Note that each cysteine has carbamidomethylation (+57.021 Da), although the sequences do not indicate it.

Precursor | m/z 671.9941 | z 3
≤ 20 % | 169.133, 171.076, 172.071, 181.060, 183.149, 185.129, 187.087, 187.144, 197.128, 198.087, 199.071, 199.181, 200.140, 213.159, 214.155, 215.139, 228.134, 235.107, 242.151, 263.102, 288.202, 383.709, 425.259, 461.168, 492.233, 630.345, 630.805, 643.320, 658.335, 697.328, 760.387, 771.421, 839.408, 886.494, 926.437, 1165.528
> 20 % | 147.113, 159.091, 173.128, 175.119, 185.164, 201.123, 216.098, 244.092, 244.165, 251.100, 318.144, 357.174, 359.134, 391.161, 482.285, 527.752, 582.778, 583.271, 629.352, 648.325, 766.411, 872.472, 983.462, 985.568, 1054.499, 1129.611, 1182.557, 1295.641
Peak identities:
  175.119 y1 +R
  288.202 y2 +L
  425.259 y3 +H
  482.285 y4 +G
  629.352 y5 +F
  766.411 y6 +H
  383.709 y6++
  926.437 y7 +C
  983.462 y8 +G
  492.233 y8++
  1054.499 y9 +A
  527.752 y9++
  1182.557 y10 +Q
  1295.641 y11 +L
  648.325 y11++
  216.098 b2 +TN
  1165.528 y10-NH3
  583.271 y10-NH3++
  760.387 y13-NH3++
  198.087 b2-H2O
  199.071 b2-NH3
  461.168 b4-NH3
  214.155 internal QL-CO
  235.107 internal FD-CO
  242.151 internal QL
  244.092 internal DQ
  263.102 internal FD
  357.174 internal DQL
  391.161 internal FDQ
Proposed peptide: TNFDQLLQAGCHFGHLR
Reliability: 99%
PTMs: only the fixed ones; Theoretical neutral mass: 2012.9639 Da; Precursor mass error: -1.7 ppm; Cleavages seen: 12 of 16

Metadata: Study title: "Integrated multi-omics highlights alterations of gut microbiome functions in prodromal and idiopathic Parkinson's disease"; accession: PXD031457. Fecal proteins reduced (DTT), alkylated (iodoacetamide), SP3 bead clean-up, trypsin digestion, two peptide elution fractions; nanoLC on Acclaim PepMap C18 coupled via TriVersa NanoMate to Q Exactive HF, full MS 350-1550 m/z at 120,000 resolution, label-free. Experimental condition: organism: human gut metagenome; material: feces. Protease for the digest: trypsin. Data were collected on Q Exactive HF.